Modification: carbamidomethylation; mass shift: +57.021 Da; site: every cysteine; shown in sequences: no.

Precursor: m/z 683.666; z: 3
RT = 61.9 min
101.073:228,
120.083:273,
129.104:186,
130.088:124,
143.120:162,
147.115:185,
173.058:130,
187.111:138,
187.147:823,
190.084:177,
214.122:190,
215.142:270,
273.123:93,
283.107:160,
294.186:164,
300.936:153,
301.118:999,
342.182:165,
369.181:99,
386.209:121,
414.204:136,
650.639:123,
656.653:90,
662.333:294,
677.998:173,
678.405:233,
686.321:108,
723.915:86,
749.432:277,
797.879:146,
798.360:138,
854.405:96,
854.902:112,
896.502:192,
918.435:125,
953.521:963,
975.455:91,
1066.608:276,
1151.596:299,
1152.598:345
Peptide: VNQIGTLTETFEAIEM(+15.99)AK plus a calcium ion in place of two protons (+37.947 Da), site not determined (0.40)
Precursor neutral mass: 2047.976 Da
Explained peaks: y1 = 147.115, y15++ = 854.405, y16++ = 918.435, y17++ = 975.455, y17+++ = 650.639, b2 = 214.122, b3 = 342.182, y1-H2O = 129.104, y1-NH3 = 130.088, prec-CH4SO+++ = 662.333, imm. Q = 101.073, imm. F = 120.083, y15++ isotope = 854.902

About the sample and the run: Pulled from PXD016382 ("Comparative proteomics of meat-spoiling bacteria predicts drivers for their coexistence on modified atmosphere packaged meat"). Conditions of this sample: material: bacterial cells; medium: meat simulation medium; time: exponential growth phase. The enzyme used for digestion was trypsin. Instrument: Q Exactive HF-X (fragmentation by HCD).